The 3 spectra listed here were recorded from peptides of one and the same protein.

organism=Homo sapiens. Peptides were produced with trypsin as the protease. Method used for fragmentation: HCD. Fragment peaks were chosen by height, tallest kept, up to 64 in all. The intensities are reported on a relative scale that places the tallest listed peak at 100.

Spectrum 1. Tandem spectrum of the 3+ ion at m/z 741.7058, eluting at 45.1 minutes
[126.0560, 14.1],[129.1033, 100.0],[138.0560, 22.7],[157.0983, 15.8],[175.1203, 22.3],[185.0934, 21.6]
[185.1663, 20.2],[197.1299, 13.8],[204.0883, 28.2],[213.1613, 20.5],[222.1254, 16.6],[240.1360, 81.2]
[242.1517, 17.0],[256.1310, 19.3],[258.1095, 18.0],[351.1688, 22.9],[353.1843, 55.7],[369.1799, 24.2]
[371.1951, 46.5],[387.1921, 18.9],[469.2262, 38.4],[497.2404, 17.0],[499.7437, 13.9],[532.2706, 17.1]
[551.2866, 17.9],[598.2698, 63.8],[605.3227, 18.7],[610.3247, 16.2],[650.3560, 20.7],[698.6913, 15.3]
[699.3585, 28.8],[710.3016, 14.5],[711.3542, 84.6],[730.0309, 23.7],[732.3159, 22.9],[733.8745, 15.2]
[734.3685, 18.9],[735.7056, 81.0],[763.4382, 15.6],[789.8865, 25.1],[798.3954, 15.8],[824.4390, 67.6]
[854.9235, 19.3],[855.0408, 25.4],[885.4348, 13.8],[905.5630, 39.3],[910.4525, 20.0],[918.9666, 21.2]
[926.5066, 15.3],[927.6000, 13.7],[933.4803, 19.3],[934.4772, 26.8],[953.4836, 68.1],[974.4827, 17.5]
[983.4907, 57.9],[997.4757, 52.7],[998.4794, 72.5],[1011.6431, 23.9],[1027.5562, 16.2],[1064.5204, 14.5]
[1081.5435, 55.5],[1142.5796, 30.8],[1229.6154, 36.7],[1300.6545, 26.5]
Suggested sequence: EKEQLQEEKQELLEYMR
ID confidence: high, 99%
Identified fragments:
[126.0560, 14.1] <unassigned>,[129.1033, 100.0] <unassigned>,[138.0560, 22.7] <unassigned>,[157.0983, 15.8] <unassigned>,[175.1203, 22.3] <y1>,[185.0934, 21.6] <b3-H2O^2>
[185.1663, 20.2] <unassigned>,[197.1299, 13.8] <unassigned>,[204.0883, 28.2] <unassigned>,[213.1613, 20.5] <unassigned>,[222.1254, 16.6] <unassigned>,[240.1360, 81.2] <b2-H2O>
[242.1517, 17.0] <int QL>,[256.1310, 19.3] <unassigned>,[258.1095, 18.0] <int EQ>,[351.1688, 22.9] <unassigned>,[353.1843, 55.7] <int EQL-H2O>,[369.1799, 24.2] <b3-H2O>
[371.1951, 46.5] <int EQL>,[387.1921, 18.9] <b3>,[469.2262, 38.4] <y3>,[497.2404, 17.0] <b4-H2O>,[499.7437, 13.9] <unassigned>,[532.2706, 17.1] <y8-H2O^2>
[551.2866, 17.9] <unassigned>,[598.2698, 63.8] <y4>,[605.3227, 18.7] <y9^2>,[610.3247, 16.2] <b5-H2O>,[650.3560, 20.7] <unassigned>,[698.6913, 15.3] <y16^3>
[699.3585, 28.8] <unassigned>,[710.3016, 14.5] <unassigned>,[711.3542, 84.6] <y5>,[730.0309, 23.7] <unassigned>,[732.3159, 22.9] <unassigned>,[733.8745, 15.2] <unassigned>
[734.3685, 18.9] <y11^2>,[735.7056, 81.0] <prec-H2O^3>,[763.4382, 15.6] <unassigned>,[789.8865, 25.1] <y12-NH3^2>,[798.3954, 15.8] <y12^2>,[824.4390, 67.6] <y6>
[854.9235, 19.3] <unassigned>,[855.0408, 25.4] <unassigned>,[885.4348, 13.8] <b7>,[905.5630, 39.3] <unassigned>,[910.4525, 20.0] <y14-NH3^2>,[918.9666, 21.2] <y14^2>
[926.5066, 15.3] <unassigned>,[927.6000, 13.7] <unassigned>,[933.4803, 19.3] <unassigned>,[934.4772, 26.8] <unassigned>,[953.4836, 68.1] <y7>,[974.4827, 17.5] <y15-H2O^2>
[983.4907, 57.9] <y15^2>,[997.4757, 52.7] <unassigned>,[998.4794, 72.5] <unassigned>,[1011.6431, 23.9] <unassigned>,[1027.5562, 16.2] <unassigned>,[1064.5204, 14.5] <y8-NH3>
[1081.5435, 55.5] <y8>,[1142.5796, 30.8] <b9>,[1229.6154, 36.7] <unassigned>,[1300.6545, 26.5] <unassigned>

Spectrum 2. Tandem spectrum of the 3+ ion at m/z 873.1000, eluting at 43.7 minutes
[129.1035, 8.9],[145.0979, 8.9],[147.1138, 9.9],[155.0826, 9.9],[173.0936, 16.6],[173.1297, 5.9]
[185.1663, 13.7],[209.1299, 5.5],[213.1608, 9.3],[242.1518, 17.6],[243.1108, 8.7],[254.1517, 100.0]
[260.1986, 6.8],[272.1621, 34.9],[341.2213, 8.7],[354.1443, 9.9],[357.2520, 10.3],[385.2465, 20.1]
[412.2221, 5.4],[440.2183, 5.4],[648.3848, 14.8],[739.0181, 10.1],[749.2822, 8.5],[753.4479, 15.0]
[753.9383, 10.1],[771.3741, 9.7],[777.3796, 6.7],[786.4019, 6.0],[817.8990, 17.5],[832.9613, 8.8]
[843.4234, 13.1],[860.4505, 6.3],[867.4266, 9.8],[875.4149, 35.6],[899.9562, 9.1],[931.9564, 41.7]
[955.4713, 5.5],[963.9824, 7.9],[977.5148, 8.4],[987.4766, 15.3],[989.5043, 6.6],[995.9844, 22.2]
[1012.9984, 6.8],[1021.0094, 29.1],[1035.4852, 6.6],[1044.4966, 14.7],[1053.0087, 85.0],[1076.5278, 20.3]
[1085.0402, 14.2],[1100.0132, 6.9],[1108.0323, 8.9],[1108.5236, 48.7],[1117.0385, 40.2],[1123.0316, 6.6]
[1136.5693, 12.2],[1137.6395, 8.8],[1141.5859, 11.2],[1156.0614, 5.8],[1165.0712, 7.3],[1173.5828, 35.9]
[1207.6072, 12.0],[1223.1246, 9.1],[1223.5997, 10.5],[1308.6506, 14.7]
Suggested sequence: ATVLQNQLDESQQERNDLM[Oxidation]QLK
ID confidence: high, 99%
Identified fragments:
[129.1035, 8.9] <y1-H2O>,[145.0979, 8.9] <a2>,[147.1138, 9.9] <y1>,[155.0826, 9.9] <b2-H2O>,[173.0936, 16.6] <b2>,[173.1297, 5.9] <unassigned>
[185.1663, 13.7] <int VL-CO>,[209.1299, 5.5] <unassigned>,[213.1608, 9.3] <int VL>,[242.1518, 17.6] <int LQ>,[243.1108, 8.7] <int QN>,[254.1517, 100.0] <b3-H2O>
[260.1986, 6.8] <y2>,[272.1621, 34.9] <b3>,[341.2213, 8.7] <int VLQ>,[354.1443, 9.9] <unassigned>,[357.2520, 10.3] <a4>,[385.2465, 20.1] <b4>
[412.2221, 5.4] <unassigned>,[440.2183, 5.4] <unassigned>,[648.3848, 14.8] <y5>,[739.0181, 10.1] <unassigned>,[749.2822, 8.5] <unassigned>,[753.4479, 15.0] <unassigned>
[753.9383, 10.1] <unassigned>,[771.3741, 9.7] <unassigned>,[777.3796, 6.7] <unassigned>,[786.4019, 6.0] <unassigned>,[817.8990, 17.5] <y13^2>,[832.9613, 8.8] <unassigned>
[843.4234, 13.1] <unassigned>,[860.4505, 6.3] <unassigned>,[867.4266, 9.8] <prec-NH3^3>,[875.4149, 35.6] <y14^2>,[899.9562, 9.1] <y15-CH4SO^2>,[931.9564, 41.7] <y15^2>
[955.4713, 5.5] <unassigned>,[963.9824, 7.9] <y16-CH4SO^2>,[977.5148, 8.4] <unassigned>,[987.4766, 15.3] <y16-NH3^2>,[989.5043, 6.6] <unassigned>,[995.9844, 22.2] <y16^2>
[1012.9984, 6.8] <unassigned>,[1021.0094, 29.1] <y17-CH4SO^2>,[1035.4852, 6.6] <unassigned>,[1044.4966, 14.7] <y17-NH3^2>,[1053.0087, 85.0] <y17^2>,[1076.5278, 20.3] <unassigned>
[1085.0402, 14.2] <y18-CH4SO^2>,[1100.0132, 6.9] <unassigned>,[1108.0323, 8.9] <y18-H2O^2>,[1108.5236, 48.7] <y18-NH3^2>,[1117.0385, 40.2] <y18^2>,[1123.0316, 6.6] <unassigned>
[1136.5693, 12.2] <unassigned>,[1137.6395, 8.8] <unassigned>,[1141.5859, 11.2] <y19-CH4SO^2>,[1156.0614, 5.8] <unassigned>,[1165.0712, 7.3] <y19-NH3^2>,[1173.5828, 35.9] <y19^2>
[1207.6072, 12.0] <unassigned>,[1223.1246, 9.1] <y20^2>,[1223.5997, 10.5] <unassigned>,[1308.6506, 14.7] <unassigned>

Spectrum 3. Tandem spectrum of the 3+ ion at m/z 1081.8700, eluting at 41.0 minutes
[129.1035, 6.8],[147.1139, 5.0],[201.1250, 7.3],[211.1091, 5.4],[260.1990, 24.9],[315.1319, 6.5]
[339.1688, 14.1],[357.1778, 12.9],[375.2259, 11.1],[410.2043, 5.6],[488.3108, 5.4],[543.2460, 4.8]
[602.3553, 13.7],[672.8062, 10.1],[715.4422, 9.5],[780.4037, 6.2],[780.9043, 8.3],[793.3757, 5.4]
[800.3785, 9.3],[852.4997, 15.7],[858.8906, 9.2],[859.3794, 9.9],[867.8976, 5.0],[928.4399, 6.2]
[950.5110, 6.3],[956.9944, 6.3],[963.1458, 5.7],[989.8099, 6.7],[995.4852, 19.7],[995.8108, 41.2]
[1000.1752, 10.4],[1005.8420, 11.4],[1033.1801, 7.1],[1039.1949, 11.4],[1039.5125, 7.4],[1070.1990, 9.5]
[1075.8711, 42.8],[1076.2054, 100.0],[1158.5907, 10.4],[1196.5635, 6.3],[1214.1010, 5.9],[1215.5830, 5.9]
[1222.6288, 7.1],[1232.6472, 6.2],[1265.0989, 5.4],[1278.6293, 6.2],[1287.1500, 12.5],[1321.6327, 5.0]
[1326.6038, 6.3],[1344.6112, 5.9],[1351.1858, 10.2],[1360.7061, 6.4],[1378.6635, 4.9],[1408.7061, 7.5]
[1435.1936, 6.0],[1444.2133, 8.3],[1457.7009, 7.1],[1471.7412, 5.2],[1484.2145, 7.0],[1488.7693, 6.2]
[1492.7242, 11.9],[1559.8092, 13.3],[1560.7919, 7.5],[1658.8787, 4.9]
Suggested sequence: EVQADKEQSEAELQVAQQENHHLNLDLK
ID confidence: high, 99%
Identified fragments:
[129.1035, 6.8] <y1-H2O>,[147.1139, 5.0] <y1>,[201.1250, 7.3] <a2>,[211.1091, 5.4] <b2-H2O>,[260.1990, 24.9] <y2>,[315.1319, 6.5] <int QAD>
[339.1688, 14.1] <b3-H2O>,[357.1778, 12.9] <b3>,[375.2259, 11.1] <y3>,[410.2043, 5.6] <b4-H2O>,[488.3108, 5.4] <y4>,[543.2460, 4.8] <b5>
[602.3553, 13.7] <y5>,[672.8062, 10.1] <b12^2>,[715.4422, 9.5] <y6>,[780.4037, 6.2] <y13^2>,[780.9043, 8.3] <y13^2 isotope>,[793.3757, 5.4] <b14^2>
[800.3785, 9.3] <b7>,[852.4997, 15.7] <y7>,[858.8906, 9.2] <unassigned>,[859.3794, 9.9] <unassigned>,[867.8976, 5.0] <unassigned>,[928.4399, 6.2] <b8>
[950.5110, 6.3] <y16^2>,[956.9944, 6.3] <unassigned>,[963.1458, 5.7] <y25^3>,[989.8099, 6.7] <unassigned>,[995.4852, 19.7] <unassigned>,[995.8108, 41.2] <unassigned>
[1000.1752, 10.4] <unassigned>,[1005.8420, 11.4] <y26^3>,[1033.1801, 7.1] <unassigned>,[1039.1949, 11.4] <unassigned>,[1039.5125, 7.4] <unassigned>,[1070.1990, 9.5] <unassigned>
[1075.8711, 42.8] <prec-H2O^3>,[1076.2054, 100.0] <prec-NH3^3>,[1158.5907, 10.4] <y20^2>,[1196.5635, 6.3] <b21^2>,[1214.1010, 5.9] <y21-NH3^2>,[1215.5830, 5.9] <unassigned>
[1222.6288, 7.1] <y21^2>,[1232.6472, 6.2] <y10>,[1265.0989, 5.4] <b22^2>,[1278.6293, 6.2] <y22-NH3^2>,[1287.1500, 12.5] <y22^2>,[1321.6327, 5.0] <b23^2>
[1326.6038, 6.3] <b12-H2O>,[1344.6112, 5.9] <b12>,[1351.1858, 10.2] <y23^2>,[1360.7061, 6.4] <y11>,[1378.6635, 4.9] <b24^2>,[1408.7061, 7.5] <y24^2>
[1435.1936, 6.0] <b25^2>,[1444.2133, 8.3] <y25^2>,[1457.7009, 7.1] <b13>,[1471.7412, 5.2] <y12-NH3>,[1484.2145, 7.0] <b26-NH3^2>,[1488.7693, 6.2] <y12>
[1492.7242, 11.9] <b26^2>,[1559.8092, 13.3] <y13>,[1560.7919, 7.5] <unassigned>,[1658.8787, 4.9] <y14>

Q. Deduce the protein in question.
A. Calcium-binding and coiled-coil domain-containing protein 1 (CALCOCO1, Q9P1Z2).

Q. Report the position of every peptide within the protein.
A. ATVLQNQLDESQQERNDLMQLK (146-167), EVQADKEQSEAELQVAQQENHHLNLDLK (274-301), EKEQLQEEKQELLEYMR (485-501).

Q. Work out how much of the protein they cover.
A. In residues: 67 of 691, or 10%.